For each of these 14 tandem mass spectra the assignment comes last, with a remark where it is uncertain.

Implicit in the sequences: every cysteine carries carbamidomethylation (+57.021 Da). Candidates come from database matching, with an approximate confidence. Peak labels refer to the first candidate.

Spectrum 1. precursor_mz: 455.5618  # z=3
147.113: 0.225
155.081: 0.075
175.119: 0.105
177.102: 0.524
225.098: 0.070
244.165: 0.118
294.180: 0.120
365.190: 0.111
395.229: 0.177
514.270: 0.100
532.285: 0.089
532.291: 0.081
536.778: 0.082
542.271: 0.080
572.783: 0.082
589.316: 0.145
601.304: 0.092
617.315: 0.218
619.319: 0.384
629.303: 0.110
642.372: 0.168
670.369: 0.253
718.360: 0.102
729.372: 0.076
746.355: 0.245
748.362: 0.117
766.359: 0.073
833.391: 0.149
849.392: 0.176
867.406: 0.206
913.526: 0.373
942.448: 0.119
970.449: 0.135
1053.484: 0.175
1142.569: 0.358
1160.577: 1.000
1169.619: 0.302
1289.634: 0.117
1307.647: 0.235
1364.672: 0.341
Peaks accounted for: 1160.577 [y11]; 177.102 [a2]; 619.319 [y5]; 1142.569 [y11-H2O]; 1364.672 [parent]; 746.355 [b8]; 1307.647 [y12]; 147.113 [y1]; 617.315 [b7]; 395.229 [y3]; 1053.484 [b11-H2O]; 833.391 [b9]; 589.316 [a7]; 970.449 [b10]; 294.180 [y2]; 942.448 [a10]; 1289.634 [y12-H2O]; 748.362 [y6]; 718.360 [a8]; 601.304 [y5-H2O]; 532.285 [y4]; 225.098 [int SH]
Assignment: GFGR[Methyl]GGAESHTFK, probability 80%

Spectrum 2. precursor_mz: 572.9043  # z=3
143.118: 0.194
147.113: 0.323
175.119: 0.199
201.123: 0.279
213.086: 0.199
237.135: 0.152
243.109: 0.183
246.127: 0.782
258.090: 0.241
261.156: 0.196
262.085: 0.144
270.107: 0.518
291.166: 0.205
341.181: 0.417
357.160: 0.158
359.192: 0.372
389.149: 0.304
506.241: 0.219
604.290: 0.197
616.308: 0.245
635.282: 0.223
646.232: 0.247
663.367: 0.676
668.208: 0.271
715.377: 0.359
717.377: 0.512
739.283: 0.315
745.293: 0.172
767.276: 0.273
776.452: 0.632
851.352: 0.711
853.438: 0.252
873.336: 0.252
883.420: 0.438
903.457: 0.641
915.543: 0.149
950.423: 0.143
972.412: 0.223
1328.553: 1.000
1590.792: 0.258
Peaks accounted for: 1328.553 [y11]; 246.127 [a2]; 147.113 [y1]; 389.149 [b3]; 873.336 [y7]; 646.232 [b5]; 635.282 [y5]; 972.412 [y8]; 506.241 [y4]; 261.156 [y2]; 745.293 [b6]; 357.160 [int PCV]
Assignment: CLDPCVVSEENMNK with a sodium ion in place of a proton (+21.982 Da); the site is not settled, probability 90%

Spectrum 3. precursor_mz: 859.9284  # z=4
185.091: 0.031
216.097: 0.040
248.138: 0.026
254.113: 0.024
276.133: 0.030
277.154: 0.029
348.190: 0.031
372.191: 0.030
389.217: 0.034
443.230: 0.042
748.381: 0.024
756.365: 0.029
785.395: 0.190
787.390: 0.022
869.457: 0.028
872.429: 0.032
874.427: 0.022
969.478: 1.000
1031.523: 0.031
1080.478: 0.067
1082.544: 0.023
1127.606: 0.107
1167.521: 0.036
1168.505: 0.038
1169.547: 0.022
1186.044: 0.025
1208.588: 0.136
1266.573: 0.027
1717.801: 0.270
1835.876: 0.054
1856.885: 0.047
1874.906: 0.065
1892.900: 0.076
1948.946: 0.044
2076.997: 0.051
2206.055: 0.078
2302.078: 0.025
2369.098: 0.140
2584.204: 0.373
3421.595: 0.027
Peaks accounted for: 969.478 [y9]; 1717.801 [y17]; 785.395 [y7]; 1874.906 [b20-H2O]; 443.230 [b4-NH3]; 216.097 [int ASG]; 389.217 [b3]; 872.429 [y8]; 185.091 [int PS]; 276.133 [b2]; 372.191 [b3-NH3]; 756.365 [b7-NH3]; 248.138 [a2]
Assignment: QFIAAQNLGPASGHGTPASSP[Oxidation]SSSSLPSPMSPTPR with an M+1 precursor, probability 50%

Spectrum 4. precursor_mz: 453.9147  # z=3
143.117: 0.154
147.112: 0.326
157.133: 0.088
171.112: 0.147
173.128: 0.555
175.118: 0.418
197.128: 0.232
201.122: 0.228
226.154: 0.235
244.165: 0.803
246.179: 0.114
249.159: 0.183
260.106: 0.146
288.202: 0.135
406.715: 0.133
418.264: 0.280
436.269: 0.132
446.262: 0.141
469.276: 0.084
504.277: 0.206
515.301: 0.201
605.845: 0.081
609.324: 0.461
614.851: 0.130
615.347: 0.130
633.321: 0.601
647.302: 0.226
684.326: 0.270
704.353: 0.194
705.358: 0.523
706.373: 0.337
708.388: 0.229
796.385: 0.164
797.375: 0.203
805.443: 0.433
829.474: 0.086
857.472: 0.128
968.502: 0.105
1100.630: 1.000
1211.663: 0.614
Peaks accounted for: 1100.630 [y11]; 244.165 [y2]; 1211.663 [y12-NH3]; 147.112 [y1]; 226.154 [y2-H2O]; 515.301 [y10^2]; 260.106 [b2]; 615.347 [y12^2+i]; 614.851 [y12^2]; 829.474 [y8]; 605.845 [y12-H2O^2]
Assignment: MQASIEK[Methyl]GGSLPK, probability 70%; else MQASIE[Methyl]KGGSLPK, probability 15%
The peaks do not settle the modification site.

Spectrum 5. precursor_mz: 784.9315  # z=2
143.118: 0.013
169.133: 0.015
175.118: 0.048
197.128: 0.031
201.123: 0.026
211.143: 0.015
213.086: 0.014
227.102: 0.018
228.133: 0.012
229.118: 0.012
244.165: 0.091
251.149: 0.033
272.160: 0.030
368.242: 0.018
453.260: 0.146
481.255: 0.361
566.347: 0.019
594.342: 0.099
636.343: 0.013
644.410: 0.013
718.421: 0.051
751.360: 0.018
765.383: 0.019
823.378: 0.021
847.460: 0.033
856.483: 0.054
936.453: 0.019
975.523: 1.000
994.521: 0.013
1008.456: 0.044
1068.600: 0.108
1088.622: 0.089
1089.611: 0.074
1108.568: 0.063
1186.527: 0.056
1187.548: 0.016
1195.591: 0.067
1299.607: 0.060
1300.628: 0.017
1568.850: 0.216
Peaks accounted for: 975.523 [y8]; 481.255 [b4]; 1568.850 [parent]; 453.260 [a4]; 594.342 [b5]; 175.118 [y1]; 251.149 [int HL]; 197.128 [b2]; 201.123 [int EV-CO]; 566.347 [a5]; 765.383 [y6]; 211.143 [int LP]; 169.133 [a2]; 636.343 [y5]; 229.118 [int EV]
Assignment: [Delta:H(2)C(2)]-LGFHLPLEVAYQR, probability 85%

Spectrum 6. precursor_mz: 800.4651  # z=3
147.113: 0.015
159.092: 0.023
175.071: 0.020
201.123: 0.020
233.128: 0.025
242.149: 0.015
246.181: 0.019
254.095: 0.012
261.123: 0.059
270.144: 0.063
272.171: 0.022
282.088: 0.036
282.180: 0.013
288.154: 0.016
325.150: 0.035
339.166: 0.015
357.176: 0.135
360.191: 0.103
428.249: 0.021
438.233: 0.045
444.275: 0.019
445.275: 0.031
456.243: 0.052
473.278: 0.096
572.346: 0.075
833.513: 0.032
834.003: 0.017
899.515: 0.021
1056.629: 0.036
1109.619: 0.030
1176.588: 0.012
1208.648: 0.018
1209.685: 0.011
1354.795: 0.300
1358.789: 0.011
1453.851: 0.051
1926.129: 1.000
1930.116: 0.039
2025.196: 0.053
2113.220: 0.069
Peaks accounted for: 1926.129 [b18]; 1354.795 [y12]; 357.176 [b4-H2O]; 360.191 [int VPY]; 473.278 [int PYVI]; 572.346 [int PYVIV]; 270.144 [b3-H2O]; 261.123 [int PY]; 2025.196 [b19]; 456.243 [b5-H2O]; 1453.851 [y13]; 1056.629 [y19^2]; 833.513 [y15^2]; 233.128 [int PY-CO]; 175.071 [b2]; 201.123 [int SL]; 246.181 [y2]; 288.154 [b3]; 147.113 [y1]; 242.149 [int LQ]
Assignment: SSLSVPYVIVPLK[Methyl]TGLQEVEVK, probability 25%; else SSLSVPYVIVPLKTGLQEVE[Methyl]VK, probability 5%; else SSLSVPYVIVPLKTGLQE[Methyl]VEVK, probability 5%
The peaks do not settle the modification site.

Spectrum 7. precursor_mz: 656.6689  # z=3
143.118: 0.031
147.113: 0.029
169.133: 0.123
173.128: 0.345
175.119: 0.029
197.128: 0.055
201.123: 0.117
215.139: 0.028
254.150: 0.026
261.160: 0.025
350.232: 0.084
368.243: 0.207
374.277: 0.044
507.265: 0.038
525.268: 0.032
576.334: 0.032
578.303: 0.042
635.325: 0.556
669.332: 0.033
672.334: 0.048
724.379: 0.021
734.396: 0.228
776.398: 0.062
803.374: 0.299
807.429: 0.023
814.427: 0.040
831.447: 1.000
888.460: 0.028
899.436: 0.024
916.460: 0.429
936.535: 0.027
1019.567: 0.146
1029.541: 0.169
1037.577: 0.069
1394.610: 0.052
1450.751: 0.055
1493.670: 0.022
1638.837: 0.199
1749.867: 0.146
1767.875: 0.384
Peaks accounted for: 1767.875 [y15]; 173.128 [a2]; 1638.837 [y14]; 1749.867 [y15-H2O]; 201.123 [b2]; 776.398 [y13^2]; 1450.751 [y12]; 374.277 [y3]; 669.332 [y11^2]; 576.334 [y5]; 147.113 [y1]
Assignment: SIESTLDDLFRN[Deamidated]SDVKK, probability 90%

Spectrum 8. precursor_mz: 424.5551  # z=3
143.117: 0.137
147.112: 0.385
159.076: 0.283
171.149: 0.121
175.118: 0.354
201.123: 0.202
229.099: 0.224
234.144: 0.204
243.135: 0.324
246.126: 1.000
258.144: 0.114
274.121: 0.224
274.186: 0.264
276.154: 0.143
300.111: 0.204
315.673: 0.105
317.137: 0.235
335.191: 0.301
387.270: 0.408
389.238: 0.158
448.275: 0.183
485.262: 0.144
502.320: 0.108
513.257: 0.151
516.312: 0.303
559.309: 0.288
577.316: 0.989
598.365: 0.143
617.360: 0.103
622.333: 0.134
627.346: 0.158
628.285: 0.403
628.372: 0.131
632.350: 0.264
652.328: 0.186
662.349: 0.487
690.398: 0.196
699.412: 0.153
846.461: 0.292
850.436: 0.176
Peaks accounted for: 387.270 [y3]; 628.285 [b5]; 175.118 [y1]; 516.312 [y4]; 274.186 [y2]; 317.137 [b2]; 300.111 [b2-NH3]; 627.346 [y5-NH3]; 513.257 [b4]; 485.262 [a4]
Assignment: CRPVN[Deamidated]QEIVR, probability 99%

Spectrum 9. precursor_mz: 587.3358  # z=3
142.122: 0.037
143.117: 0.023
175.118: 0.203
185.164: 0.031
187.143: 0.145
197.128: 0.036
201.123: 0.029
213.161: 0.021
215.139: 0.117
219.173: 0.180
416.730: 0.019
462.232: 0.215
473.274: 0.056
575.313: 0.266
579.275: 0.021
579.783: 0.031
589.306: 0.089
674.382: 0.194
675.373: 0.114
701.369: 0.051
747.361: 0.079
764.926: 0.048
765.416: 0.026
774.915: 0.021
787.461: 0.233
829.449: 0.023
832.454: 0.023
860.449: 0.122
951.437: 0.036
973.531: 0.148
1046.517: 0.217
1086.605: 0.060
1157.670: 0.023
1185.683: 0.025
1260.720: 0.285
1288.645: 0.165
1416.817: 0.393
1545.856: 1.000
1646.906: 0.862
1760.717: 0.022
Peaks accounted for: no ion series assigned
Assignment: unassigned

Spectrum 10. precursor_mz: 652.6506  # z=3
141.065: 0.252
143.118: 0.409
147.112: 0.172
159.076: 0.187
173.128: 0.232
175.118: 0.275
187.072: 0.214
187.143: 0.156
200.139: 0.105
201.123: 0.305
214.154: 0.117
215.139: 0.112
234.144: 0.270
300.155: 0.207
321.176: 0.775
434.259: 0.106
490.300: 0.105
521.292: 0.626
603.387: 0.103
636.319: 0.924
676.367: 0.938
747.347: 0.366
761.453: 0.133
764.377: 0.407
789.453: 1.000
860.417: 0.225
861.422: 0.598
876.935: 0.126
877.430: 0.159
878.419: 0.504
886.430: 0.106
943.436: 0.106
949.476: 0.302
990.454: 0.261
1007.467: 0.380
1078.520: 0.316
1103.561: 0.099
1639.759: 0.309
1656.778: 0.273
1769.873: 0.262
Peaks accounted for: 789.453 [b7]; 676.367 [b6]; 636.319 [y6]; 321.176 [y3]; 521.292 [y5]; 878.419 [y8]; 764.377 [y7]; 1007.467 [y9]; 747.347 [y7-NH3]; 1078.520 [b9]; 1639.759 [y14-NH3]; 201.123 [int SI]; 949.476 [b8]; 1656.778 [y14]; 234.144 [y2]; 1769.873 [y15]; 173.128 [int SI-CO]; 860.417 [y8-H2O]; 187.072 [b2]; 300.155 [b3]; 159.076 [a2]; 147.112 [y1]; 761.453 [a7]; 214.154 [int AK[Methyl]]; 434.259 [y4]; 490.300 [int LAK[Methyl]Y]
Assignment: ADLAK[Methyl]YICENQDSISSK, probability 85%

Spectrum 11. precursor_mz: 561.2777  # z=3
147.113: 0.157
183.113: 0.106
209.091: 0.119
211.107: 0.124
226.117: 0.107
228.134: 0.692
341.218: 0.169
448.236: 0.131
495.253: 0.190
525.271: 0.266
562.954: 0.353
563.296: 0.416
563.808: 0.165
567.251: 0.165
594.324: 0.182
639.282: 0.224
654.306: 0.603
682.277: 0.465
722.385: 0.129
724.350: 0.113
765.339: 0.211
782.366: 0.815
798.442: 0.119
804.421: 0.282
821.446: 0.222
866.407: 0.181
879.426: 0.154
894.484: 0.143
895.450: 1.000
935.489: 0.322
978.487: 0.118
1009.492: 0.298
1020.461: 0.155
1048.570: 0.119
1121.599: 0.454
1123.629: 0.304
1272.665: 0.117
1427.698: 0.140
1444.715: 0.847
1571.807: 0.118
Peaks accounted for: 682.277 [y6]; 804.421 [b7]; 567.251 [y5]
Assignment: IFQK[Methyl]GESPVDYDGGR, probability 30%; else IFQKGE[Methyl]SPVDYDGGR, probability 5%
The peaks do not settle the modification site.

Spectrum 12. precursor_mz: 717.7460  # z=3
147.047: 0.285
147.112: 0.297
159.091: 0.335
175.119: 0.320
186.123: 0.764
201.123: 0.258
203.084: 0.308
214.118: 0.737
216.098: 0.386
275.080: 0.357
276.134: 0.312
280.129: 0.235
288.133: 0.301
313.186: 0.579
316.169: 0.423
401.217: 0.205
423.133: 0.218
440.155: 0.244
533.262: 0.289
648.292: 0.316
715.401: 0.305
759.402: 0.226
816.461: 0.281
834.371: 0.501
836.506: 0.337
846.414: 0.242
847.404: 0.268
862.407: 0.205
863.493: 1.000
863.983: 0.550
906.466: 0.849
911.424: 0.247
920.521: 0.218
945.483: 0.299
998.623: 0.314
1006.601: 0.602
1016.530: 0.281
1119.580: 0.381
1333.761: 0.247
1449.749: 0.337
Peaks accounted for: 186.123 [a2]; 214.118 [b2]; 313.186 [b3]; 998.623 [y9]; 147.112 [y1]
Assignment: NVVLPTETEVAPAK[Methyl]DVTLLK, probability 30%; else NVVLPTETEVAPAKD[Methyl]VTLLK, probability 5%
The peaks do not settle the modification site.

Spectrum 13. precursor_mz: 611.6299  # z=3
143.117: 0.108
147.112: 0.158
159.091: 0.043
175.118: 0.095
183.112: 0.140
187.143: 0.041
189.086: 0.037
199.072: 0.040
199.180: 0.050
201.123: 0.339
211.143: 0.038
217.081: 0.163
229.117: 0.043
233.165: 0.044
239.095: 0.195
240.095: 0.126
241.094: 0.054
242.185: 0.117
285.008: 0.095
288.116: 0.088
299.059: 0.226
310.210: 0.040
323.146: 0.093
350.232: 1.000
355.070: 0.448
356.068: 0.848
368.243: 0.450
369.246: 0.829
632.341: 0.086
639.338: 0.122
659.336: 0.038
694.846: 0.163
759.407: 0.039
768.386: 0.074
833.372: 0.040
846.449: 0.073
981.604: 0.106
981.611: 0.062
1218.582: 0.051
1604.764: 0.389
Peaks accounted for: 1604.764 [y14]; 201.123 [a2]; 694.846 [y12^2]; 147.112 [y1]; 639.338 [y5]; 242.185 [y2-H2O]; 768.386 [y6]; 1218.582 [y10]; 229.117 [b2]; 833.372 [b8-H2O]; 659.336 [y11^2]
Assignment: EVSEAVVDTLESEYLK with a sodium ion in place of a proton (+21.982 Da) (unlocalised), probability 40%

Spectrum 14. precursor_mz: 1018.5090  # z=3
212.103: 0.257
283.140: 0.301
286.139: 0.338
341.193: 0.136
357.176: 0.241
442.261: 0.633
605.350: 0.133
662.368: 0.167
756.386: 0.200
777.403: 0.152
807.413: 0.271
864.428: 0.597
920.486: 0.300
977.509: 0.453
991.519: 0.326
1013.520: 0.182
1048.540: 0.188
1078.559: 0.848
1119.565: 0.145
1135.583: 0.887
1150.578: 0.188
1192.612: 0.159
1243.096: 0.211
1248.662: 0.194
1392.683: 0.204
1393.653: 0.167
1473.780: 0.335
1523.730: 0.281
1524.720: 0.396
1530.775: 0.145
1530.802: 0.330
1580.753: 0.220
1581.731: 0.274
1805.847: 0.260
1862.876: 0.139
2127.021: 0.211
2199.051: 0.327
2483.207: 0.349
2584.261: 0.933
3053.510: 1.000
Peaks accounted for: no ion series assigned
Assignment: none found

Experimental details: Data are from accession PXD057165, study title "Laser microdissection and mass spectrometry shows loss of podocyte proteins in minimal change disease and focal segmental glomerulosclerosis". The sample was obtained from Homo sapiens. Proteolysis was carried out with trypsin. Mass spectrometer: Q Exactive.